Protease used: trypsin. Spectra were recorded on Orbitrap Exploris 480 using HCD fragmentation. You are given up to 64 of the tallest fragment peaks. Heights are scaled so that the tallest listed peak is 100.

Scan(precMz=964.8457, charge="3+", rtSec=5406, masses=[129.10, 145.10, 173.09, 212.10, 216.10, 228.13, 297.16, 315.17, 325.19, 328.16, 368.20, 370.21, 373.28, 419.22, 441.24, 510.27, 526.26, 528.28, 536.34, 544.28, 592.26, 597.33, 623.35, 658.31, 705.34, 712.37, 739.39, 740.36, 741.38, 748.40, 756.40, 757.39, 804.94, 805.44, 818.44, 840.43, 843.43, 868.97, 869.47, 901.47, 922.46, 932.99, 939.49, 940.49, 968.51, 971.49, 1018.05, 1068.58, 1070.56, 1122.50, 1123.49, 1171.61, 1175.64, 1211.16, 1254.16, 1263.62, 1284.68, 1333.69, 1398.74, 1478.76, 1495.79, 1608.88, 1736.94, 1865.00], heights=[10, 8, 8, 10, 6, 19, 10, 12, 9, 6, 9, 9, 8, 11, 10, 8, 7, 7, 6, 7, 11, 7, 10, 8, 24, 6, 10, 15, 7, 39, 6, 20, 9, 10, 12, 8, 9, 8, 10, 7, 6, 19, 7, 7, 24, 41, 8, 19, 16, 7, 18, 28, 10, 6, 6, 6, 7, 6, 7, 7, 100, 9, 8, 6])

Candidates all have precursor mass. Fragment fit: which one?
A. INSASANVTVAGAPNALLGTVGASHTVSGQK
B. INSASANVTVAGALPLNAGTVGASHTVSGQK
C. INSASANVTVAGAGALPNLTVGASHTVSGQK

C, i.e. INSASANVTVAGAGALPNLTVGASHTVSGQK.

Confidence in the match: confident
Identified fragments: 1495.79 [y(15)]; 971.49 [y(10)]; 748.40 [y(15)++]; 1171.61 [y(12)]; 968.51 [y(21)++]; 757.39 [b(8)]; 1068.58 [y(23)++]; 932.99 [y(20)++]; 228.13 [b(2)]; 1070.56 [y(11)]; 740.36 [b(8)-NH3]; 315.17 [b(3)]; 419.22 [y(4)]; 212.10 [internal-PN]; 739.39 [b(8)-H2O]; 869.47 [y(18)++ isotope]; 805.44 [y(16)++ isotope]; 129.10 [y(1)-H2O]; 297.16 [b(3)-H2O]; 843.43 [y(8)]; 325.19 [internal-LPN]; 1608.88 [y(16)]; 368.20 [b(4)-H2O]; 804.94 [y(16)++]; 1018.05 [y(22)++]; 868.97 [y(18)++]; 1736.94 [y(18)]; 658.31 [b(7)]; 840.43 [b(9)-H2O]; 1398.74 [y(14)]; 1284.68 [y(13)]; 544.28 [b(6)]; 1478.76 [y(15)-NH3]; 940.49 [b(10)-NH3]; 939.49 [b(10)-H2O]; 526.26 [b(6)-H2O]; 756.40 [y(7)]; 1865.00 [y(20)]; 216.10 [internal-GAS]; 1254.16 [y(27)++]